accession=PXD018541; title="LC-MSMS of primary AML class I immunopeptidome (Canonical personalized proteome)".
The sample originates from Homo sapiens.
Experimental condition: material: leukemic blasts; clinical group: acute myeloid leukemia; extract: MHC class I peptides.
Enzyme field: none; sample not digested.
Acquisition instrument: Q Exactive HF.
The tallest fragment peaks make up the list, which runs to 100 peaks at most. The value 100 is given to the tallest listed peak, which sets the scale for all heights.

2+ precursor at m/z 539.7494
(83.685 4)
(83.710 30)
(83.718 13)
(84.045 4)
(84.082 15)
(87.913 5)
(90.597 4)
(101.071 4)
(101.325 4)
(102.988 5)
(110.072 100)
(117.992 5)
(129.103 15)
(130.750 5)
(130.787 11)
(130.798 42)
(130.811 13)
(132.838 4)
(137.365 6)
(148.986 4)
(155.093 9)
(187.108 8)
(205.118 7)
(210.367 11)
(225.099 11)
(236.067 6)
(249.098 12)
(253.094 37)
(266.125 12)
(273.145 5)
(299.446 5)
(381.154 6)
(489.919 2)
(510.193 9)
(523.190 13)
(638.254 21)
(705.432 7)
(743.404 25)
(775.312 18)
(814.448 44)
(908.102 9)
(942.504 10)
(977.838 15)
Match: DHQEQHVSV
Match confidence: 0.99
Modifications: none; Monoisotopic mass: 1077.4839 Da; Precursor error: +0.3 ppm; Matched intensity: 38%; Bond coverage: 6 of 8; Protein match: Nucleoprotein TPR (TPR, P12270); Position in protein: 1465-1473; Organism: Homo sapiens; Precursor neutral mass: 1077.484 Da; Residues whose order the peaks leave open: D1-H2, S8-V9
Peak labels: 84.05 [imm. E-18] | 101.07 [imm. Q] | 110.07 [imm. H] | 187.11 [y2-18] | 205.12 [y2] | 225.10 [a2] | 253.09 [b2] | 381.15 [b3] | 510.19 [b4] | 638.25 [b5] | 775.31 [b6]